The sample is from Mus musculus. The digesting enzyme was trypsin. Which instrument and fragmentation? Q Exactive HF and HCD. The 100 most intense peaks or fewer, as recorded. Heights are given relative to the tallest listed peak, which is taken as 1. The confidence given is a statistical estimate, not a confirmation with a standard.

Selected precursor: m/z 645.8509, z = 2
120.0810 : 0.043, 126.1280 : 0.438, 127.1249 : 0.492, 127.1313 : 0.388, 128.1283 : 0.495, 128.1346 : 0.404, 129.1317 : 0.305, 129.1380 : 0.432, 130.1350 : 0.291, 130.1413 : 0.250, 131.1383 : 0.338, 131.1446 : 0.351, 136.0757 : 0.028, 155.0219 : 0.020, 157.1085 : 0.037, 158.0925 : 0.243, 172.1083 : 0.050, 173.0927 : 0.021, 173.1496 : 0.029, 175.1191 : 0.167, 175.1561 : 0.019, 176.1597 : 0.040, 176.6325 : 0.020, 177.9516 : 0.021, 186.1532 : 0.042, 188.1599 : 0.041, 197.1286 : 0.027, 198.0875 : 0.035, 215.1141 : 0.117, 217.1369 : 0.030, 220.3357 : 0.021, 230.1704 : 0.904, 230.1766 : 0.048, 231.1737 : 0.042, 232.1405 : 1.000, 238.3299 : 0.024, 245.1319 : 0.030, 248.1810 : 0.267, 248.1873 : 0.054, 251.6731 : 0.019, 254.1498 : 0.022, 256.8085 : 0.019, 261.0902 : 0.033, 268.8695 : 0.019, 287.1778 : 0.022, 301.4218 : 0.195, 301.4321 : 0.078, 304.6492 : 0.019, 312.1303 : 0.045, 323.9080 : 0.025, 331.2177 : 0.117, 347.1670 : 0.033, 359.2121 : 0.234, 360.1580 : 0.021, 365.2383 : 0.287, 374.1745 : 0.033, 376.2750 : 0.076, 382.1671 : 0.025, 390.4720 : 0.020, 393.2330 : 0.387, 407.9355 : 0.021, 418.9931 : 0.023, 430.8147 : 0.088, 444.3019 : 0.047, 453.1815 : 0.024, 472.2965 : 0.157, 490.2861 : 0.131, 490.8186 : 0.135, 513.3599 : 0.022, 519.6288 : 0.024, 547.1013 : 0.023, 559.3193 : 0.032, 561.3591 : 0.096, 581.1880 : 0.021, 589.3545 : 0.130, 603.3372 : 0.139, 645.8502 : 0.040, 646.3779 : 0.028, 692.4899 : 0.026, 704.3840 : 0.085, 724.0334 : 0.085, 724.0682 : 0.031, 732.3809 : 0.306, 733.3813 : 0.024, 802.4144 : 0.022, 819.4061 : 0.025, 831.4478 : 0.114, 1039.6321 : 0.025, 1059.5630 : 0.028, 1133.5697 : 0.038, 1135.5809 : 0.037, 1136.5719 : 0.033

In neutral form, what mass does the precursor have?
Result 1289.687 Da; calc: (m/z − 1.00728) × 2.

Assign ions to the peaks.
  175.1191 y(1) +R
  232.1405 y(2) +G
  347.1670 y(3) +D
  559.3193 y(5) +VL
  819.4061 y(7) +ME
  359.2121 b(1) +[+229.1629]-E
  472.2965 b(2) +I
  603.3372 b(3) +M
  732.3809 b(4) +E
  831.4478 b(5) +V
  1059.5630 b(7) +LD
  157.1085 y(1)-H2O
  158.0925 y(1)-NH3
  215.1141 y(2)-NH3
  331.2177 a(1)
  444.3019 a(2)
  704.3840 a(4)
  645.8502 precursor^2
  360.1580 int(MEV)
  374.1745 int(IME)
  230.1704 whole tag
  126.1280 tag reporter
  127.1249 tag reporter
  127.1313 tag reporter
  128.1283 tag reporter
  128.1346 tag reporter
  129.1317 tag reporter
  129.1380 tag reporter
  130.1350 tag reporter
  130.1413 tag reporter
  131.1383 tag reporter
  131.1446 tag reporter
  231.1737 whole tag iso1
  733.3813 b(4) iso1

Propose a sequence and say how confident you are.
[+229.1629]-EIMEVLDGR
Certainty: very high
Close rivals: none found